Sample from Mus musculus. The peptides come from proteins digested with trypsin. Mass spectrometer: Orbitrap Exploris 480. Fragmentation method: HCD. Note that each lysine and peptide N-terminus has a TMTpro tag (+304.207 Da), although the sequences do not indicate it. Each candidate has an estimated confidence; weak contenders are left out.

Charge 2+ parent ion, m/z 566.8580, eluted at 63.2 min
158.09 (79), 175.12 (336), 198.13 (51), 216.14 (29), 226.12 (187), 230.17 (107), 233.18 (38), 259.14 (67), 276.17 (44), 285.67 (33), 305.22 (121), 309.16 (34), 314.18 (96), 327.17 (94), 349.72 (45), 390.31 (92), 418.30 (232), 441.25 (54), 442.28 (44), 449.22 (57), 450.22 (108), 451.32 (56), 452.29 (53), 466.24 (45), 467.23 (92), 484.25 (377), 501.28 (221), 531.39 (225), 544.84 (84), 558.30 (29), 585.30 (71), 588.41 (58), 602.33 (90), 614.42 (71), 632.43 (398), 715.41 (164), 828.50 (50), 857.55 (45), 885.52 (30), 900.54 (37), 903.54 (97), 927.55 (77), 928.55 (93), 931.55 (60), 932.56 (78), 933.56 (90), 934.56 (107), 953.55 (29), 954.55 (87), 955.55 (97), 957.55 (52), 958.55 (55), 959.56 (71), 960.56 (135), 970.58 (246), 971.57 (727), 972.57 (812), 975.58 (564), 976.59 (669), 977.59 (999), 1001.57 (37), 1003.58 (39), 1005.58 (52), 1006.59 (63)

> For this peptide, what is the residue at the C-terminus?
Arginine, written R.

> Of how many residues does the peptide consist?
Residue count: 7.

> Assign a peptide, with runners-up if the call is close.
1. LLTPQTR, 0.98

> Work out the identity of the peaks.
175.12,y(1)
276.17,y(2)
501.28,y(4)
602.33,y(5)
715.41,y(6)
418.30,b(1)
531.39,b(2)
632.43,b(3)
857.55,b(5)
158.09,y(1)-NH3
259.14,y(2)-NH3
484.25,y(4)-NH3
585.30,y(5)-NH3
614.42,b(3)-H2O
390.31,a(1)
309.16,int TPQ-H2O
327.17,int TPQ
305.22,cleaved tag

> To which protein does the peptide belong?
Protocadherin 1 (Pcdh1, F7BJK1), residues 564 to 570.

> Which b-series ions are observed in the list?
b1, b2, b3 and b5.

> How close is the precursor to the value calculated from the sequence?
The error is +6.9 ppm, given a calculated m/z of 566.8541.

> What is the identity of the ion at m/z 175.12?
The ion at m/z 175.12 is y(1), corresponding to the last residue (R), charge 1+.